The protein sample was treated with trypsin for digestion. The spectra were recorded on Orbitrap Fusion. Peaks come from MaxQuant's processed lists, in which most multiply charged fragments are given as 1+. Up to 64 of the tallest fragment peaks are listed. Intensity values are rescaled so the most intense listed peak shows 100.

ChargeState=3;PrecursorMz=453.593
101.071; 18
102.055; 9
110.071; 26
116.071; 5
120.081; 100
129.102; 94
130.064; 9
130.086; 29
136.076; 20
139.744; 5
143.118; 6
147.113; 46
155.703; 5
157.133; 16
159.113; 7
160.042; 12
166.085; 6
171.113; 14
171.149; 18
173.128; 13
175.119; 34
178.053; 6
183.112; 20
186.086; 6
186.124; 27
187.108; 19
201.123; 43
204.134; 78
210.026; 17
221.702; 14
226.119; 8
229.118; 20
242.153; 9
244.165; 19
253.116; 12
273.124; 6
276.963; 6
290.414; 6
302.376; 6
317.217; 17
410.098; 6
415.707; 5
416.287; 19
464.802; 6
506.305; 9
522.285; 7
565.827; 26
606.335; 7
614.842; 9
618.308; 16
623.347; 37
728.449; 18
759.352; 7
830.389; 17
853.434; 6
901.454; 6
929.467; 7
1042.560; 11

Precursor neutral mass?
1357.757 Da, the result of (m/z minus 1.00728) times 3.

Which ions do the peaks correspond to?
147.11 → y1+
204.13 → y2+
317.22 → y3+
159.11 → y3++
416.29 → y4+
464.80 → y8++
565.83 → y10++
623.35 → y11++
229.12 → b2+
1042.56 → b9+
129.10 → y1-H2O+
130.09 → y1-NH3+
186.12 → y2-H2O+
187.11 → y2-NH3+
614.84 → y11-NH3++
201.12 → a2+

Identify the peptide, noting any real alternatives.
IDSDKIRDVIGK (confidence 0.99)

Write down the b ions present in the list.
b2 and b9.